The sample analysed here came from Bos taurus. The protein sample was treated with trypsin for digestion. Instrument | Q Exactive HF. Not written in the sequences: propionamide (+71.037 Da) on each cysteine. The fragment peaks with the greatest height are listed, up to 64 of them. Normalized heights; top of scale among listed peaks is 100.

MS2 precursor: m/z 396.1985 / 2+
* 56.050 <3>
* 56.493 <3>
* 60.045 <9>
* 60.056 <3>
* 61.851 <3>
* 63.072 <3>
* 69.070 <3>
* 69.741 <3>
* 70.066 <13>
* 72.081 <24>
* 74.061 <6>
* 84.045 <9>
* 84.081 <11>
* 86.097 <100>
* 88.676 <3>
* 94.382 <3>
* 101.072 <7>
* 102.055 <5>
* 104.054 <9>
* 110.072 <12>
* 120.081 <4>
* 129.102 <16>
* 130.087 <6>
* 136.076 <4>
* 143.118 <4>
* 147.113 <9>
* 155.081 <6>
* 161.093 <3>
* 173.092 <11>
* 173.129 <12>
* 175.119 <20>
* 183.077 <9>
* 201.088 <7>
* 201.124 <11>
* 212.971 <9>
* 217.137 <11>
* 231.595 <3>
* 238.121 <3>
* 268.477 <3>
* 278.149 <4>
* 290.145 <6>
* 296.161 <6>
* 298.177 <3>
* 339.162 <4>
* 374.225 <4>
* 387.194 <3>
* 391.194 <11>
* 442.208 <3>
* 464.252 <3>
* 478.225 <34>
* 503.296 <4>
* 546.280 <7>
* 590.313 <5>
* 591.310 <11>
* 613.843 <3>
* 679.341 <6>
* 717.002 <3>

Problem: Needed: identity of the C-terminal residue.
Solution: Arginine, i.e. R.

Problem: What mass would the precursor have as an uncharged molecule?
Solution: Evaluating 2 × (m/z − 1.00728) gives 790.382 Da.

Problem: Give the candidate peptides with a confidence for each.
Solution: EALSTDR
Estimated probability: 0.98
Also possible: none

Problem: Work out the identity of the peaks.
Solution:
60.045,imm S
74.061,imm T
84.045,imm E-H2O
86.097,imm L/I
102.055,a1+
173.092,a2+
173.129,LS-CO internal
175.119,y1+
183.077,b2-H2O+
201.088,b2+
201.124,LS internal
290.145,y2+
296.161,y5++
387.194,precursor-H2O++
391.194,y3+
478.225,y4+
591.310,y5+

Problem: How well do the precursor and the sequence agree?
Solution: The calculated m/z comes out at 396.1983, for an error of +0.4 ppm.

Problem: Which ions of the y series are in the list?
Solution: y1, y2, y3, y4 and y5.